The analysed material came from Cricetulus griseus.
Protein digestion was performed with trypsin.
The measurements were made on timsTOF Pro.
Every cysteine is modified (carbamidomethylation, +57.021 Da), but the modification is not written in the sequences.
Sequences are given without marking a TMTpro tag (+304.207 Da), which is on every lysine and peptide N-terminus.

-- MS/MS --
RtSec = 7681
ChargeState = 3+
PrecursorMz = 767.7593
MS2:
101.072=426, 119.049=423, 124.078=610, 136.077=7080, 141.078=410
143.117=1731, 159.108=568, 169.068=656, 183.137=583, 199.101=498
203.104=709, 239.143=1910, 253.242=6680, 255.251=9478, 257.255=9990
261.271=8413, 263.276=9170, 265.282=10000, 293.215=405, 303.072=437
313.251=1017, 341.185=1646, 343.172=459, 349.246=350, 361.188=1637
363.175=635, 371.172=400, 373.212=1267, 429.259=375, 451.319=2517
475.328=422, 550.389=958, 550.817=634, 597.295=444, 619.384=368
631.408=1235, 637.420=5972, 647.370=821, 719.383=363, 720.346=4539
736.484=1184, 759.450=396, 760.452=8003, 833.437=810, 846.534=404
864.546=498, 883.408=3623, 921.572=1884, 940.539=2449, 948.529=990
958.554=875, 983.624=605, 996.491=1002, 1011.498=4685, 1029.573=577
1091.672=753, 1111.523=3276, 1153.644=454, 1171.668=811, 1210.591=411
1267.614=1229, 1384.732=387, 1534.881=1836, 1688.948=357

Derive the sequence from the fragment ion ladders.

The 3+ precursor ion, m/z 767.7593, has neutral mass 2300.256 Da.

Here is the y series, read from the C-terminus and starting from water plus a proton (19.018):
y1 451.319: +432.301 = K(+304.21)
y2 550.389: +99.070 = V
y3 637.420: +87.031 = S
y4 736.484: +99.064 = V
y5 864.546: +128.062 = Q
y6 921.572: +57.026 = G
y8 1091.672: +170.100 = a gap consistent with A + V, or G + L/I
Gap between the last y ion and the whole peptide (MH+): 1209.59 = a gap, left open

Start at 1.007 (a proton) and follow the b series from the N-terminus:
b? 720.346: +719.339 = a gap, left open
b? 883.408: +163.062 = Y
b? 996.491: +113.083 = L/I
b? 1111.523: +115.032 = D
b? 1210.591: +99.068 = V
b? 1267.614: +57.023 = G

The complement of y 921.572 lies 113.08 from b 1267.614: L/I

Reading, N- to C-terminus: [gap 719.339]YLDVGLGQVSVK (unresolved stretches are given as masses). Each L may be isoleucine.

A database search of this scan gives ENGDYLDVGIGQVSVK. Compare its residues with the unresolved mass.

719.339: [TMTpro]-ENGD, 719.341 by calculation
Its calculated mass is 2300.251 Da, and the precursor gives 2300.256.

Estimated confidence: secure
Fragment matches: 451.319 [y1]; 550.389 [y2]; 637.420 [y3]; 736.484 [y4]; 864.546 [y5]; 921.572 [y6]; 1091.672 [y8]; 720.346 [b4]; 883.408 [b5]; 996.491 [b6]; 1111.523 [b7]; 1210.591 [b8]; 1267.614 [b9]; 846.534 [y5-H2O]; 101.072 [immonium Q]; 136.077 [immonium Y]